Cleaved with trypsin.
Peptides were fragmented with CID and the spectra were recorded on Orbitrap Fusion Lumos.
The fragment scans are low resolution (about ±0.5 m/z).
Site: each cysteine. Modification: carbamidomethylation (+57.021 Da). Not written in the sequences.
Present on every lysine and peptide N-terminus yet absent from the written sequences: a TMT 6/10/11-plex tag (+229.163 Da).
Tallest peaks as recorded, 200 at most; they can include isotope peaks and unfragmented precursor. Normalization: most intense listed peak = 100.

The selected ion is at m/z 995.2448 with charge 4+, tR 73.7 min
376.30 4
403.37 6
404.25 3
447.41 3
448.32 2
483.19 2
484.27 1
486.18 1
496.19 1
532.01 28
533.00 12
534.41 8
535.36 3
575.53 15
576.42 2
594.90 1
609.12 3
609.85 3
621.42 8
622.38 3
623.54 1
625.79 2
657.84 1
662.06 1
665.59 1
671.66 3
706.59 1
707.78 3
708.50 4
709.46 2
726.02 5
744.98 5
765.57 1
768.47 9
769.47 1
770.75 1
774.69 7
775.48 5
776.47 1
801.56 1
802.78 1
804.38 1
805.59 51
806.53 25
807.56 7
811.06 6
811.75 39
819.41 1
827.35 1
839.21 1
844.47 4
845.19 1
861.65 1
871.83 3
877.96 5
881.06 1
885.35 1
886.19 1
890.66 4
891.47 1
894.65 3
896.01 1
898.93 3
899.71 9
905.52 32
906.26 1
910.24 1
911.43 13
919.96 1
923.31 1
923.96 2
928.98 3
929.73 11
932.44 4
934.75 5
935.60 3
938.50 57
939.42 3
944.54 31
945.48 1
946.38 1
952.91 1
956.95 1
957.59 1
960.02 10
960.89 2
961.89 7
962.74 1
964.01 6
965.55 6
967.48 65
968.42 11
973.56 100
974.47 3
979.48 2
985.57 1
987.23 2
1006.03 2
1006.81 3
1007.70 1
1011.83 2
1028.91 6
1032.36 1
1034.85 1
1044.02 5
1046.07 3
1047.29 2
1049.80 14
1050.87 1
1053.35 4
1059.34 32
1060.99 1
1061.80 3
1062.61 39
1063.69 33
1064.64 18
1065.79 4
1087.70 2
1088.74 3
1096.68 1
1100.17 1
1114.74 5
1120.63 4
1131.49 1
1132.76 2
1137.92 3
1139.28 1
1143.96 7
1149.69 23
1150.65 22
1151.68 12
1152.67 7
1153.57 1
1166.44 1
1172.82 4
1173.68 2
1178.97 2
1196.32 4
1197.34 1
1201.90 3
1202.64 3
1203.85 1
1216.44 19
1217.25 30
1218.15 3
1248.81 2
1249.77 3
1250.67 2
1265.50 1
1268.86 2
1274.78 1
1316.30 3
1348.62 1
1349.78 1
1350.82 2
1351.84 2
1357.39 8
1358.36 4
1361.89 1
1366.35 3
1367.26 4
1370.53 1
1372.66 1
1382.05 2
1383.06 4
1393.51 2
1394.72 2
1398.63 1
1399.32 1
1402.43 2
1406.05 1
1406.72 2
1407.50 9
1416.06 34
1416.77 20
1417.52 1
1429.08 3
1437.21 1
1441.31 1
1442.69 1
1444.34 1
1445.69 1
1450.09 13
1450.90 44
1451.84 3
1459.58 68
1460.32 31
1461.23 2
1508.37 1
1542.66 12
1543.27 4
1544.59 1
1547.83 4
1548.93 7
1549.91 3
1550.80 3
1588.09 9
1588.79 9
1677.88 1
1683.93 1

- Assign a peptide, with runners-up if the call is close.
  {"YRPENTPEPVSTSVSHYGAEPTTVSPCPSSSAK": "99%"}

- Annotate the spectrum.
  [(376.30, "y1"), (447.41, "y2"), (532.01, "y8++"), (534.41, "y3"), (535.36, "y3 isotope"), (575.53, "y9++"), (621.42, "y4"), (622.38, "y4 isotope"), (708.50, "y5"), (709.46, "y5 isotope"), (768.47, "b19+++"), (805.59, "y6"), (806.53, "y6 isotope"), (965.55, "y7"), (1062.61, "y8"), (1063.69, "y8 isotope"), (1149.69, "y9"), (1216.44, "b20++"), (1248.81, "y10"), (1450.09, "b25-H2O++"), (1450.90, "y12"), (1451.84, "y12 isotope"), (1547.83, "y13")]

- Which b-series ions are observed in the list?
  b19 and b20.

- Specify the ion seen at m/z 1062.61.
  Identity of m/z 1062.61: y8 - the last 8 residues (PCPSSSAK), charge 1+.

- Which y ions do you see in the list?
  y1, y2, y3, y4, y5, y6, y7, y8, y9, y10, y12 and y13.

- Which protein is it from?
  Tyrosine-protein kinase Yes (YES1, P07947), residues 16 to 48.